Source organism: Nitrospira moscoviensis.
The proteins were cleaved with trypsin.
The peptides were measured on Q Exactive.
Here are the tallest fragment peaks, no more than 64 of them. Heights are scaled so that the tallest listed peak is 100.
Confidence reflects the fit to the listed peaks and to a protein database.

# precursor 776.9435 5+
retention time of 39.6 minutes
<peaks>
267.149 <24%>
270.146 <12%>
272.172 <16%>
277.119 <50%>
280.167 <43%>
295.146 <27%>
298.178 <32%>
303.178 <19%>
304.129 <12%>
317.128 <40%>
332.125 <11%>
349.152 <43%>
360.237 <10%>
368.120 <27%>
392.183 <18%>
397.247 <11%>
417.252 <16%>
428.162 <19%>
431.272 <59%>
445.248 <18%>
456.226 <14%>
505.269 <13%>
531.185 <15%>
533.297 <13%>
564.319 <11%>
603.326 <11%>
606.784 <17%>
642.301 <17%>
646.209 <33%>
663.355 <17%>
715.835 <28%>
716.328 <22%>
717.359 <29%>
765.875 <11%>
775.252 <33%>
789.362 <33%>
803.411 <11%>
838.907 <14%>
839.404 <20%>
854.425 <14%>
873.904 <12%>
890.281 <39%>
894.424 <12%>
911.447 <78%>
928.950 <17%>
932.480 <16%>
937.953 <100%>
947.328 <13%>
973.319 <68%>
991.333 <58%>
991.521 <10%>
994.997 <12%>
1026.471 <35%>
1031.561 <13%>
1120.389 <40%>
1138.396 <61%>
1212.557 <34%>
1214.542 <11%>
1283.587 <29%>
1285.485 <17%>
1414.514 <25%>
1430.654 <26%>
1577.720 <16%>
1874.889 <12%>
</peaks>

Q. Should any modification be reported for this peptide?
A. No.

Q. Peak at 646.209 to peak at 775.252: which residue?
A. The gap equals 129.043 and corresponds to glutamate (E), which has a residue mass of 129.043.

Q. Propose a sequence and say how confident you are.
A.
1) DHDYDEDTFFEMGQYIPTVFFAWDGHNGDAGRK (confidence 99%)

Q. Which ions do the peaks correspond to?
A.
360.237  y3
431.272  y4
603.326  y6
717.359  y7
854.425  y8
911.447  y9
456.226  y9++
1026.471  y10
1212.557  y11
606.784  y11++
1283.587  y12
642.301  y12++
1430.654  y13
715.835  y13++
1577.720  y14
789.362  y14++
838.907  y15++
1874.889  y17
937.953  y17++
368.120  b3
531.185  b4
646.209  b5
775.252  b6
890.281  b7
991.333  b8
1138.396  b9
1285.485  b10
1414.514  b11
894.424  y9-NH3
928.950  y17-H2O++
973.319  b8-H2O
1120.389  b9-H2O
267.149  int FF-CO
277.119  int FE
280.167  int PTV-H2O
295.146  int FF
298.178  int PTV
317.128  int MGQ
349.152  int GQY
445.248  int PTVF
663.355  int PTVFFA
839.404  y15++ iso1

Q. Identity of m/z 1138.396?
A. m/z 1138.396 is b9: the first 9 residues (DHDYDEDTF), charge 1+.

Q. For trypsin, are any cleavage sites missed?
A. 1; cleavage was missed after R32.

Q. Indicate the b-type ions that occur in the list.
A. b3, b4, b5, b6, b7, b8, b9, b10 and b11.